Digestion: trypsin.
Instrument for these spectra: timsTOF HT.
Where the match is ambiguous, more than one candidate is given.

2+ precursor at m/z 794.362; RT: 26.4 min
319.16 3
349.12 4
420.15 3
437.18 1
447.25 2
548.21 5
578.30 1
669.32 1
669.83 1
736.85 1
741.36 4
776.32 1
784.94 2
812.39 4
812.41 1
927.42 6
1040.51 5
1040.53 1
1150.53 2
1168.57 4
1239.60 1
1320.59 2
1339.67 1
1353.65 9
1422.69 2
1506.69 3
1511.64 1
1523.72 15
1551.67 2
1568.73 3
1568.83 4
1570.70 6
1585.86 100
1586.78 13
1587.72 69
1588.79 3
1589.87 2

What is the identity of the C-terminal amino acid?
Lysine, K.

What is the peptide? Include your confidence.
SM[Oxidation]NAQIDAYMKDGK - 99%

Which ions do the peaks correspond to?
y3: 319.16
b3: 349.12
b4: 420.15
y4: 447.25
b5: 548.21
y5: 578.30
y6: 741.36
b7: 776.32
y7: 812.39
y8: 927.42
y9: 1040.51
y10: 1168.57
y11: 1239.60
b12-CH4SO: 1320.59
y12: 1353.65
p: 1587.72

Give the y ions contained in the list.
y3, y4, y5, y6, y7, y8, y9, y10, y11 and y12.

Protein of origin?
Peptidase M12A domain-containing protein (D1631_10495, A0A3M7THF3), residues 594 to 607; it is shared, with other genes numbering 1.